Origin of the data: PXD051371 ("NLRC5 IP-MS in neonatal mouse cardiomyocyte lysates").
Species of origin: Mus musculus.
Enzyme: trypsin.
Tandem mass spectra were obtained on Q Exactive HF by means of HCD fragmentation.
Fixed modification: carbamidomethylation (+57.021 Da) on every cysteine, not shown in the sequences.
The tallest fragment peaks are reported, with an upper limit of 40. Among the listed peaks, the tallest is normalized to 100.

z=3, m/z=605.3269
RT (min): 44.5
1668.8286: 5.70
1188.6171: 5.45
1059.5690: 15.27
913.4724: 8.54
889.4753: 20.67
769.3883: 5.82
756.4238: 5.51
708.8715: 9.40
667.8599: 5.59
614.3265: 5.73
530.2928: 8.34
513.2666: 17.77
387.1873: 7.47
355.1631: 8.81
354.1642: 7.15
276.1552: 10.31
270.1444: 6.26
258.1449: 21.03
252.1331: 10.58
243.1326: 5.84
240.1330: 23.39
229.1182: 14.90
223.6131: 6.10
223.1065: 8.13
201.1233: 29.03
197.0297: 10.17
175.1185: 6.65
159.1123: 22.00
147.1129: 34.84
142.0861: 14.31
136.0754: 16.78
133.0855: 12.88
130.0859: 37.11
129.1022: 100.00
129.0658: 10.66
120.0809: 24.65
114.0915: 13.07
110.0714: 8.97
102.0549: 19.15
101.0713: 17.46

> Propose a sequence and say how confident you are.
1. (fo)-LQKDLEGLSQRLEEK | 90%

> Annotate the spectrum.
y1 +K 147.1129
y2 +E 276.1552
y7 889.4753
y9 +GL 1059.5690
y9++ 530.2928
y10 +E 1188.6171
y12++ +DL 708.8715
b1 +(fo)-L 142.0861
b2 +Q 270.1444
b4 +KD 513.2666
y1-H2O 129.1022
y1-NH3 130.0859
y2-H2O 258.1449
y3-H2O 387.1873
b2-H2O 252.1331
a1 114.0915
imm Q 101.0713
imm E 102.0549

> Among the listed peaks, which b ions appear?
b1, b2 and b4.

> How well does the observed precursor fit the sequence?
Error +0.4 ppm vs. calculated m/z 605.3267.

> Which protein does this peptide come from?
Myosin-9 (Myh9, Q8VDD5), residues 1390 to 1404.

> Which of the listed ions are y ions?
y1, y2, y7, y9, y10 and y12.